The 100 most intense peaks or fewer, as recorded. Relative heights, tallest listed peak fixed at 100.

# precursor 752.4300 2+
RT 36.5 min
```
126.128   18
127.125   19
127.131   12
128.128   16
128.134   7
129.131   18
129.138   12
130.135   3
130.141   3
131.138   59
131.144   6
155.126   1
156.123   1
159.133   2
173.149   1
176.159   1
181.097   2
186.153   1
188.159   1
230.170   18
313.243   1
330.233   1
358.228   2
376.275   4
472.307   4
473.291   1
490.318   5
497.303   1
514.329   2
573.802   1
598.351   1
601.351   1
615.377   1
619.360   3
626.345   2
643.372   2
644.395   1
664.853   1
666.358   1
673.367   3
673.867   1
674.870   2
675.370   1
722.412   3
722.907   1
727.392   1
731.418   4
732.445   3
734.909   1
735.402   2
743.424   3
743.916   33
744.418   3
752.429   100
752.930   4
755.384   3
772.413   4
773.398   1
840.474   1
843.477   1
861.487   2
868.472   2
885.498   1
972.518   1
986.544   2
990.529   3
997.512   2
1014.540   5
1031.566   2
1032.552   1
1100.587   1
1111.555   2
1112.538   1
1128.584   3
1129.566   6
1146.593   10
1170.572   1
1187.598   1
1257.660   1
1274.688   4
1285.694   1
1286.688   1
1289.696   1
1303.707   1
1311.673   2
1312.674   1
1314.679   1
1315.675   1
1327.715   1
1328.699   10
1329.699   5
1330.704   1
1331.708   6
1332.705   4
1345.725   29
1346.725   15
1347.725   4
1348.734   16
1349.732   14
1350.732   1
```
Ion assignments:
  126.128 reporter ion
  127.125 reporter ion
  127.131 reporter ion
  128.128 reporter ion
  128.134 reporter ion
  129.131 reporter ion
  129.138 reporter ion
  130.135 reporter ion
  130.141 reporter ion
  131.138 reporter ion
  131.144 reporter ion
  230.170 intact tag
  330.233 a(1)
  358.228 b(1)
  376.275 y(1)
  472.307 y(2)-H2O
  473.291 y(2)-NH3
  490.318 y(2)
  497.303 b(2)-NH3
  514.329 b(2)
  601.351 y(3)-H2O
  615.377 a(3)
  619.360 y(3)
  626.345 b(3)-NH3
  643.372 b(3)
  732.445 y(4)
  743.424 precursor-H2O²⁺
  743.916 precursor-NH3²⁺
  744.418 a(4)
  752.429 precursor²⁺
  752.930 precursor²⁺ M+1
  755.384 b(4)-NH3
  772.413 b(4)
  843.477 y(5)-H2O
  861.487 y(5)
  868.472 b(5)-NH3
  885.498 b(5)
  972.518 y(6)-H2O
  986.544 a(6)
  990.529 y(6)
  997.512 b(6)-NH3
  1014.540 b(6)
  1100.587 a(7)
  1111.555 b(7)-NH3
  1128.584 b(7)
Possible identities:
1) [TMT6plex]-QREEIENK[TMT6plex]	99%
Mods: a TMT 6/10/11-plex tag on the N-terminus and a TMT 6/10/11-plex tag on K8; Theoretical neutral mass: 1502.8459 Da; Error: -0.3 ppm; Explained intensity: 69%; Bonds covered: 7 of 7; Precursor neutral mass: 1502.845 Da

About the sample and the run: Sample source (organism): Drosophila melanogaster. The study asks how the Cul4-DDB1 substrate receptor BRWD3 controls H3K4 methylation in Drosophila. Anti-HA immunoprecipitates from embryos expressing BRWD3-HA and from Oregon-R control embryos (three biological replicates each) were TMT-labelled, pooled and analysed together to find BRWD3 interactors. The digest was prepared with trypsin. Acquisition details: instrument Orbitrap Fusion, fragmentation HCD.